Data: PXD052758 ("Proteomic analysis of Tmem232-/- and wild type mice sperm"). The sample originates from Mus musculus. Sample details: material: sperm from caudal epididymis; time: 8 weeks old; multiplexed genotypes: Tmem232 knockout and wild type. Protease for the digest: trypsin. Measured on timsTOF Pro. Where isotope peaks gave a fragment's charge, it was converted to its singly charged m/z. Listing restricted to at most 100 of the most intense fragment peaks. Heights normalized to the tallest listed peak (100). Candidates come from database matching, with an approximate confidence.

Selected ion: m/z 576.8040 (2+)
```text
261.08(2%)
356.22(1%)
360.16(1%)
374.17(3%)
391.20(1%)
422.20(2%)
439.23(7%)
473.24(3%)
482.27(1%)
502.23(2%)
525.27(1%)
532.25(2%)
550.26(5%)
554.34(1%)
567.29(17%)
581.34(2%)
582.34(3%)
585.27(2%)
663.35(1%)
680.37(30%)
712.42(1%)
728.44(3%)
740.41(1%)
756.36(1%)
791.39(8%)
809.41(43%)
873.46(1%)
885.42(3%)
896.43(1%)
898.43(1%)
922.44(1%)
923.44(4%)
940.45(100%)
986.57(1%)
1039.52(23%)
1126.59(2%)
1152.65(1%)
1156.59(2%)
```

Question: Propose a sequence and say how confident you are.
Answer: IVMELQTYR (prob. 0.99)

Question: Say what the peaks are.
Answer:
VME internal	360.16
MEL internal	374.17
y3-NH3	422.20
y3	439.23
b4	473.24
y4-NH3	550.26
y4	567.29
y5	680.37
y6	809.41
y7-H2O	922.44
y7	940.45
y8	1039.52

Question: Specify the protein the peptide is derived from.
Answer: Pyruvate dehydrogenase E1 component subunit alpha, testis-specific form, mitochondrial (Pdha2, P35487), residues 281 to 289.